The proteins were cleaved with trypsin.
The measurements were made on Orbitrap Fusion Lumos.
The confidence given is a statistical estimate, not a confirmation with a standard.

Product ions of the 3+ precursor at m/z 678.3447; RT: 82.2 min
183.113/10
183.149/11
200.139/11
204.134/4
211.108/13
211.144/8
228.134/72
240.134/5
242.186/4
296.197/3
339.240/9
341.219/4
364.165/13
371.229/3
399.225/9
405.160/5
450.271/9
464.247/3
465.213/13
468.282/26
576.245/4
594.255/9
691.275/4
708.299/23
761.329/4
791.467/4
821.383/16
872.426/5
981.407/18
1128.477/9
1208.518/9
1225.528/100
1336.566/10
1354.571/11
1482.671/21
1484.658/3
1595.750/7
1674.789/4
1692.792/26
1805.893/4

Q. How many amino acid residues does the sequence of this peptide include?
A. It contains 17 residues.

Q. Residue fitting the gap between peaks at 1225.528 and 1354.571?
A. The match is glutamate (E): gap 129.043, residue mass 129.043.

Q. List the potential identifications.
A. {"LNIPLKEPFC[Carbamidomethyl]LNETC[Carbamidomethyl]GK": "99%"}

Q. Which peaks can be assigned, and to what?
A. 1225.528 is y10; 228.134 is b2; 468.282 is int(PLKE); 708.299 is y6; 1482.671 is y12; 981.407 is y8; 821.383 is y7; 211.108 is b2-NH3; 465.213 is y4; 364.165 is y3; 1354.571 is y11; 183.149 is int(IP-CO); 200.139 is a2; 1336.566 is y11-H2O; 1208.518 is y10-NH3; 594.255 is y5; 1128.477 is y9; 339.240 is int(PLK); 211.144 is int(IP); 1595.750 is y13; 405.160 is int(PFC[Carbamidomethyl]); 691.275 is y6-NH3; 761.329 is int(PFC[Carbamidomethyl]LNE); 242.186 is int(LK); 1674.789 is y14-H2O; 1805.893 is y15; 341.219 is b3; 204.134 is y2; 791.467 is b7-NH3; 576.245 is y5-H2O; 371.229 is int(LKE)

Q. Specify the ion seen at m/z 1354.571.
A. Identity of m/z 1354.571: y11 - the last 11 residues (EPFCLNETCGK), charge 1+.

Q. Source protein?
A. Uncharacterized protein (g.14322, A0A1B6EY59, Cuerna arida), residues 149 to 165.

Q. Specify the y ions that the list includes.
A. y2, y3, y4, y5, y6, y7, y8, y9, y10, y11, y12, y13 and y15.

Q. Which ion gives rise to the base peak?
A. m/z 1225.528 is labelled y10, which refers to the last 10 residues (PFCLNETCGK), charge 1+.